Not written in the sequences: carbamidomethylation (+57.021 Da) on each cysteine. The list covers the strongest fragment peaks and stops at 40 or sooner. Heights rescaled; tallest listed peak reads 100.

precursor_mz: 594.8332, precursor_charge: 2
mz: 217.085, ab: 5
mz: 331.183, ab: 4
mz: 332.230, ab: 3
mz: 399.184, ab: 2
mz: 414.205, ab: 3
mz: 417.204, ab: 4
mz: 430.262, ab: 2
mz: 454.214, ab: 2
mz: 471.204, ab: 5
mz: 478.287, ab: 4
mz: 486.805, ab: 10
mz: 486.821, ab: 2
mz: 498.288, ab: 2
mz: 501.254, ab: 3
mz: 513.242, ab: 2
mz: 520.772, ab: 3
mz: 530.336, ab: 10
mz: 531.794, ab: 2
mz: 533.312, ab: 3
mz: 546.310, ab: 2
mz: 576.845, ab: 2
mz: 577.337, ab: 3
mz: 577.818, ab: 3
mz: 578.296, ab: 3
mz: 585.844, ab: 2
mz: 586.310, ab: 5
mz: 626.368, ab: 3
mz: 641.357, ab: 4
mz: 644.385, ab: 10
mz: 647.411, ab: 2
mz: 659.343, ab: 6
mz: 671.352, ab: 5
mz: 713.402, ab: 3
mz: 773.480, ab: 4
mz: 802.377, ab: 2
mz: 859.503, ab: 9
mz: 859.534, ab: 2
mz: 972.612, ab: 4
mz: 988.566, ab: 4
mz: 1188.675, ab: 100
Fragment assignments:
332.230  y3 +GKK
530.336  y5 +PT
644.385  y6 +N
859.503  y8 +SK
430.262  y8++
972.612  y9 +L
486.805  y9++
217.085  b2 +SE
417.204  b4 +LS
659.343  b6 +KN
626.368  y6-H2O
478.287  y9-NH3++
399.184  b4-H2O
585.844  parent-H2O++
1188.675  parent
Call: SELSKNPTGKK
Confidence: firm, 99%
Modified residues: none
Theoretical neutral mass: 1187.6510 Da
Precursor error: +0.7 ppm
Intensity explained: 69%
Observed mass: 1187.652 Da
Residues whose order the peaks leave open: S1-E2, P7-T8, G9-K11

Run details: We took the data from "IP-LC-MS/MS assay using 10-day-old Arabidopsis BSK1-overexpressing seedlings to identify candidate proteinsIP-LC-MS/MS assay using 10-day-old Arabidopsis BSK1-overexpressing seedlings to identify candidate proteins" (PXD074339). Sample species: Arabidopsis thaliana. The sample: material: seedlings; time: 10 days; extract: anti-GFP immunoprecipitation. The protease used was trypsin. Acquisition: CID on timsTOF Pro.